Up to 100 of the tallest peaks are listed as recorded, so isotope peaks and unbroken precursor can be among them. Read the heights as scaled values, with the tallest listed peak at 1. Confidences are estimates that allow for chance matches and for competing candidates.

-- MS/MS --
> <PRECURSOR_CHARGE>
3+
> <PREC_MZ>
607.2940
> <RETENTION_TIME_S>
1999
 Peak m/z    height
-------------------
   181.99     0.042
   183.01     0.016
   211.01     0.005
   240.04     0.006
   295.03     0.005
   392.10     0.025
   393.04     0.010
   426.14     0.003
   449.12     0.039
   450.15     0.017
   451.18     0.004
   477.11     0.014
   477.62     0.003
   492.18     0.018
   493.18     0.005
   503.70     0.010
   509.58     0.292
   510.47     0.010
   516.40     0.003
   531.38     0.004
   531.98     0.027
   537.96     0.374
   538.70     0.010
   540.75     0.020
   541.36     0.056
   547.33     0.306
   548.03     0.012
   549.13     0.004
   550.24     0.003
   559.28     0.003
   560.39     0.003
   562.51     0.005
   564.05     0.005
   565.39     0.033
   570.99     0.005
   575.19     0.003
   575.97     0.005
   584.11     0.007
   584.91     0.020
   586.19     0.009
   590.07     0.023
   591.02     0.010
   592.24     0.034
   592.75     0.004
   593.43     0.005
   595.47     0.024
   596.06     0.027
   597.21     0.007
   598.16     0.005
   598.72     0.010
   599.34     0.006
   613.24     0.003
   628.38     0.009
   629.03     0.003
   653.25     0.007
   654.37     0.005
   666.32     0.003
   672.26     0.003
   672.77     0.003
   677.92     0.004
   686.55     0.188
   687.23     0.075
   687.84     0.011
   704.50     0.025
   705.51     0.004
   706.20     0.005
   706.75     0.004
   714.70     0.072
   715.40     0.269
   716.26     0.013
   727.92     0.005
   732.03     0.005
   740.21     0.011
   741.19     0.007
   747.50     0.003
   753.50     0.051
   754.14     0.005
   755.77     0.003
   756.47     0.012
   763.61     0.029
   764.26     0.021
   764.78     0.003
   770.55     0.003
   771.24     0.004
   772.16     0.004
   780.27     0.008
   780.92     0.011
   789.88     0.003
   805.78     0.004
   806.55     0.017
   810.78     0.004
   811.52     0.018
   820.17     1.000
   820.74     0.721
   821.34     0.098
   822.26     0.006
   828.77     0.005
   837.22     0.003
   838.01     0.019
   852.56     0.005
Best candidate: KPDVSHGEMVSGFGPIY - 85%
PTMs: none; Theoretical neutral mass: 1818.8611 Da; Bonds covered: 6 of 16; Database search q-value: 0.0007; Specificity: one end was not made by the enzyme
Ion assignments: 820.17 = b16(2+), 547.33 = b16(3+), 509.58 = b15(3+), 686.55 = b13(2+), 714.70 = b14(2+), 181.99 = y1, 449.12 = y4, 763.61 = b15(2+), 596.06 = y5, 392.10 = y3, 540.75 = b10(2+), 597.21 = y5+i

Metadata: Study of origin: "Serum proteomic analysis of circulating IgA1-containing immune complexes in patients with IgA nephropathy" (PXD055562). Sample source (organism): Homo sapiens. The sample: material: blood serum; extract: IgA1 immune complex fraction. Proteolysis was carried out with trypsin. Note that the instrument was LTQ Orbitrap Velos. Fragment masses are of low resolution, good to about 0.5 m/z.